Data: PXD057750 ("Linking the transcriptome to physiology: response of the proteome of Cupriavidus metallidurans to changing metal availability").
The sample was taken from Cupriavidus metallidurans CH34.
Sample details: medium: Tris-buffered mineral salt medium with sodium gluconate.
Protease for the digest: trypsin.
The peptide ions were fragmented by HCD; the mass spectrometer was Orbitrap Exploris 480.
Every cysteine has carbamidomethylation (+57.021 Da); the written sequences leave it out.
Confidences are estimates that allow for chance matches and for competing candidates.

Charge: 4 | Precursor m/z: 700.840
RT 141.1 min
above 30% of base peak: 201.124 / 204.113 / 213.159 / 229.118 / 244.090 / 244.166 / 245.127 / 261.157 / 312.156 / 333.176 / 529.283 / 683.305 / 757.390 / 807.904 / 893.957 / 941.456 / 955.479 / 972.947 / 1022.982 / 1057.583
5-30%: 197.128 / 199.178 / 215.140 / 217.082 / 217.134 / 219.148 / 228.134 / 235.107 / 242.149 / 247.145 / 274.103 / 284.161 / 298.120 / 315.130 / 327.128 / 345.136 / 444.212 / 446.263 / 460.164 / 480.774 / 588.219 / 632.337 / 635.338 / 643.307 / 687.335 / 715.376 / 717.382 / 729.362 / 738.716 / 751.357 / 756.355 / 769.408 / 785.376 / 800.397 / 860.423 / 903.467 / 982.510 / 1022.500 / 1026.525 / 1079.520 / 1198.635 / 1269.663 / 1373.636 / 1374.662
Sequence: WQDTLIVFTADHGDFLGDHWLGEK (confidence 0.90)
PTMs: none; Elemental formula: C130H182N32O38; Explained intensity: 20%; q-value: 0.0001; Taxon: Cupriavidus metallidurans; Order not fixed by the main ion series: W1-I6, F8-H12, G13-L16, G17-D18, G22-K24
Peak assignments:
b2-17 298.12
y3 333.18
y4 446.26
y5 632.34
y12^2 687.34
b6 757.39
y6 769.41
y8 941.46
y17^2 972.95
y18^2 1022.50
y12 1373.64